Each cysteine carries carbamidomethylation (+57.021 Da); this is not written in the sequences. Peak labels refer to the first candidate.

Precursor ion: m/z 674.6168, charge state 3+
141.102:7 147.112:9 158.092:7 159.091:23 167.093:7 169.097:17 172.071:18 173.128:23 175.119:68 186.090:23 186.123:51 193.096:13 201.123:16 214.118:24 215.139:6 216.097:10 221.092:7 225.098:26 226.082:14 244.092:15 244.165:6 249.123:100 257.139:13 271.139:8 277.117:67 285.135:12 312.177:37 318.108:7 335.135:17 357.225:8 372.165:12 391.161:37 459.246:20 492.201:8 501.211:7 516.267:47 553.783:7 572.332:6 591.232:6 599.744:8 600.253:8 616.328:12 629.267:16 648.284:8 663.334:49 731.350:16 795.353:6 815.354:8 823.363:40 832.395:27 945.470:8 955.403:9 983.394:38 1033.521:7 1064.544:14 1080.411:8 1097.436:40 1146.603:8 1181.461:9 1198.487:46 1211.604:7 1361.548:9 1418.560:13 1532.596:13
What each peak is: a2 at 249.123, y1 at 175.119, b2 at 277.117, internal NV-CO at 186.123, y5 at 663.334, y4 at 516.267, y9 at 1198.487, y6 at 823.363, y8 at 1097.436, y7 at 983.394, y2 at 312.177, b3 at 391.161, internal NV at 214.118, y3 at 459.246, internal NG at 172.071, internal NGY at 335.135, internal EN at 244.092, internal EN-H2O at 226.082, internal FH-CO at 257.139, internal GY-CO at 193.096, y11 at 1418.560, internal FH at 285.135, internal TN at 216.097, y10 at 1361.548, b10-H2O at 1181.461, y8-NH3 at 1080.411, internal VNG at 271.139, y7²⁺ at 492.201, y9²⁺ at 599.744, y1-NH3 at 158.092, internal GY at 221.092, y9-NH3²⁺ at 591.232
Putative IDs: {"FENVNGYTNCCFGFHR": 0.99}
Mods: only the fixed ones | Molecular formula: C88H120N26O26S2 | Theoretical neutral mass: 2020.8309 Da | Protein: Asparagine synthetase [glutamine-hydrolyzing] (ASNS, P08243) | Location: 34-49 | Taxon: Homo sapiens | Residues whose order the peaks leave open: F1-E2, V4-N5

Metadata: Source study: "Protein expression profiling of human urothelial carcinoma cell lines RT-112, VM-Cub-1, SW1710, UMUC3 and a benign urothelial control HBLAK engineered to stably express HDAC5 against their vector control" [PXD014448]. The biological material was derived from Homo sapiens. Conditions of this sample: strain: UM-UC-3; material: cultured cells; genotype: HDAC5 overexpression (lentiviral); health: urothelial carcinoma; medium: DMEM GlutaMAX with 10% fetal calf serum. Proteins were proteolysed with trypsin. Data were collected with HCD fragmentation on Q Exactive.